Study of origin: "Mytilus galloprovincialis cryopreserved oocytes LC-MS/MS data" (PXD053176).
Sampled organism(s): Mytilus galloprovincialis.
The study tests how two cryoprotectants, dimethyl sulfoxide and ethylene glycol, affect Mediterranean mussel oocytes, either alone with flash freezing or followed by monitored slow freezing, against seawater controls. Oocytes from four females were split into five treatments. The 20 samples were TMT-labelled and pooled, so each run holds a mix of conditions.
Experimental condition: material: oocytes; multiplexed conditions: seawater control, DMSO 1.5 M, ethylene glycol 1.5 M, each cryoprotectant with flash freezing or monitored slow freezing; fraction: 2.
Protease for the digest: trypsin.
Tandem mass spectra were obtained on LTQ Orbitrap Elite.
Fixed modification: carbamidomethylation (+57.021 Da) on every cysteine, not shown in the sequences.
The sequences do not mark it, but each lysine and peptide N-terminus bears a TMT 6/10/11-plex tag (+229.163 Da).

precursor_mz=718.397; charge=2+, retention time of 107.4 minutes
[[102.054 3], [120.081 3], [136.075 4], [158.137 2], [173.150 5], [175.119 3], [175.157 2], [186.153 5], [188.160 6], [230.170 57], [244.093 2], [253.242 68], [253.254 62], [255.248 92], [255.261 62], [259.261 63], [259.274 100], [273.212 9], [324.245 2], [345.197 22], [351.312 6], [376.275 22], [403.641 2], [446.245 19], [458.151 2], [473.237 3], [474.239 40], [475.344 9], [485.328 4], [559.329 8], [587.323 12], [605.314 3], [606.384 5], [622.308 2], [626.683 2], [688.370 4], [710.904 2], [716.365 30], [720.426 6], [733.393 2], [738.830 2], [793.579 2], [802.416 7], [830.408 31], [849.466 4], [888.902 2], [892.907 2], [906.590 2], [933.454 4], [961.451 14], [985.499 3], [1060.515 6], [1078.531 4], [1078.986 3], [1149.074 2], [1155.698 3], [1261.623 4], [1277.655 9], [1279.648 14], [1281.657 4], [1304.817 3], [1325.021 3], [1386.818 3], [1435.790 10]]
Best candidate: DEIENMVK
Certainty: high, 99%
Theoretical neutral mass: 1434.7794 Da | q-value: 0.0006 | Protein match: Molecular chaperone DnaK (MGAL_10B029984, A0A8B6FW92) | Protein positions: 554-561 | Organism: Mytilus galloprovincialis | Measured neutral mass: 1434.779 Da | Order taken from the database: none
Labelled peaks:
Imm-E: 102.05
cleaved tag: 230.17
b1: 345.20
y1: 376.28
a2: 446.25
b2: 474.24
y2: 475.34
a3: 559.33
b3: 587.32
y3: 606.38
a4: 688.37
b4: 716.37
y4: 720.43
a5: 802.42
b5: 830.41
y5: 849.47
a6: 933.45
b6: 961.45
b7: 1060.52
parent: 1435.79